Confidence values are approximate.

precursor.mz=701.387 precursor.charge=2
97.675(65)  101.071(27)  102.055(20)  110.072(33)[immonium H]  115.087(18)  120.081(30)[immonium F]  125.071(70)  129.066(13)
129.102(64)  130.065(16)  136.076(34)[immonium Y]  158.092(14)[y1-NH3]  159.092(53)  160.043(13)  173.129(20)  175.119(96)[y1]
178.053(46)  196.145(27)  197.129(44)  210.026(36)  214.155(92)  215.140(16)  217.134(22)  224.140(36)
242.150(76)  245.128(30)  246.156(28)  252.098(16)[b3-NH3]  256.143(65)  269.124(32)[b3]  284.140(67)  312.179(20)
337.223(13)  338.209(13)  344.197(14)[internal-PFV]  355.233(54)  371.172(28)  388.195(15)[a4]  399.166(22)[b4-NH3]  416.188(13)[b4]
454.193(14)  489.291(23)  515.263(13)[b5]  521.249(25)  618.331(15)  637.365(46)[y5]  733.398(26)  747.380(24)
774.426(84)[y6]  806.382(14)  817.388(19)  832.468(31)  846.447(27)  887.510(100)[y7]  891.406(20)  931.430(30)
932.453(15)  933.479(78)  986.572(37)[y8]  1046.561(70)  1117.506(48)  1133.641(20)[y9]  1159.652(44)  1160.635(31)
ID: NGPFVLHYSLVR - almost certain, 99%
Mods: none
Calculated mass: 1400.7565 Da
Bonds covered: 6 of 11
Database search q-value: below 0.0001
Protein: Uncharacterized protein (LtaPh_3652000, A0A640L1E4)
Stretches of unproven order: N1-P3, Y8-V11
Looks chimeric with: QLLLSVEEWRK (2+), giving 242.15 b2 | 355.23 b3 | 489.29 y3 | 618.33 y4 | 747.38 y5 | 846.45 y6 | 933.48 y7 | 1046.56 y8 | 1159.65 y9

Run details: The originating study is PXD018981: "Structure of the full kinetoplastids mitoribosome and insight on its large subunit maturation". Organisms in this study: Leishmania tarentolae and Trypanosoma cruzi cruzi. The digest was prepared with trypsin. Tandem mass spectra were obtained on Q Exactive by means of HCD fragmentation.